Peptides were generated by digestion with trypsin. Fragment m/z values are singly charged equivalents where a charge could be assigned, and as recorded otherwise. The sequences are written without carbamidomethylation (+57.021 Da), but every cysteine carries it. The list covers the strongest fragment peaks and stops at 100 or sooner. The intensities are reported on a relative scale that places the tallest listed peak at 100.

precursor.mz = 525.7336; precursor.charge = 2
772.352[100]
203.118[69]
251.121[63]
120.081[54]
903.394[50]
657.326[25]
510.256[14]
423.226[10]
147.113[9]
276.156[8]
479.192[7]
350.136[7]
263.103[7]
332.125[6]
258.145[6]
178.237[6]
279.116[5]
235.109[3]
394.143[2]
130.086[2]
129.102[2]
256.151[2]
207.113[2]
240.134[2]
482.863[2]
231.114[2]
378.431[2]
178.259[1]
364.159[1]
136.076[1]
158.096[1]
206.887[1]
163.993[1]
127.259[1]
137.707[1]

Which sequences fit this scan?
FMDFSFEK
Probability: 0.99

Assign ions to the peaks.
y1 (147.11), y2 (276.16), y3 (423.23), y4 (510.26), y5 (657.33), y6 (772.35), y7 (903.39), b2 (279.12), b3 (394.14), y1-H2O (129.10), y1-NH3 (130.09), y2-H2O (258.15), a2 (251.12), int. FS-CO (207.11), int. FS (235.11), int. DF (263.10), int. DFS-H2O (332.13), int. DFS (350.14), F immonium (120.08)

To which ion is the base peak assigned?
For m/z 772.352, the assignment is y6: the last 6 residues (DFSFEK), charge 1+.

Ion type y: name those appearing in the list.
y1, y2, y3, y4, y5, y6 and y7.

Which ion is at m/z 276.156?
The ion y2 accounts for m/z 276.156: the last 2 residues (EK), charge 1+.

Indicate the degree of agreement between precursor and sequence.
The calculated value is m/z 525.7337, and the resulting error is -0.2 ppm.